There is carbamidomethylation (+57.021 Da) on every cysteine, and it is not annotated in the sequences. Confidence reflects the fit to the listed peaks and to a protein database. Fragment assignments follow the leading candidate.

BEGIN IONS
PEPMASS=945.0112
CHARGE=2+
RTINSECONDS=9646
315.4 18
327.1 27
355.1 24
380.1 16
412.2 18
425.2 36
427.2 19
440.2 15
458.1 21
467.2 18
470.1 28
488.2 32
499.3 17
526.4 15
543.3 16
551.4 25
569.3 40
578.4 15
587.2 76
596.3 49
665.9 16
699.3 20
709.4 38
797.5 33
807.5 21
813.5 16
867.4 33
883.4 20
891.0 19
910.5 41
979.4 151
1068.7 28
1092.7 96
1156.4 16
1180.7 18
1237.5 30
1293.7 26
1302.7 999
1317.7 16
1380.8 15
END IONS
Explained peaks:
b3-NH3	327.1
b5-H2O	470.1
b5	488.2
b6-H2O	569.3
b6	587.2
y6	596.3
y7	709.4
b8	797.5
b9	910.5
y10	979.4
y11	1092.7
b12	1180.7
b13	1293.7
y13	1302.7
b14	1380.8
Ranked matches:
1) VDESGVPILGNVISYGAAK (90%)
Modifications: none; Formula: C84H137N21O28; Monoisotopic mass: 1887.9942 Da; Mass error: +7.2 ppm; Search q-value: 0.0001; Stretches of unproven order: V1-G5, P7-I8, G10-V12, Y15-K19

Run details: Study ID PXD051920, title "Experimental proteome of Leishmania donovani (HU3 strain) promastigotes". Species of origin: Leishmania donovani. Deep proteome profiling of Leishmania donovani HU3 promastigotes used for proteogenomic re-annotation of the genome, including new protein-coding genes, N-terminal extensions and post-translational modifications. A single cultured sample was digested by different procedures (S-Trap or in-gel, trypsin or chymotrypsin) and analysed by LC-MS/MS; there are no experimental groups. Conditions of this sample: strain: HU3; material: promastigote cells; time: mid-logarithmic growth phase; medium: RPMI with 10% fetal bovine serum and hemin. Digestion of the proteins employed trypsin. The mass spectrometer used for acquisition was LTQ Orbitrap Velos. Low-resolution MS/MS; allow 0.5 m/z on fragment masses.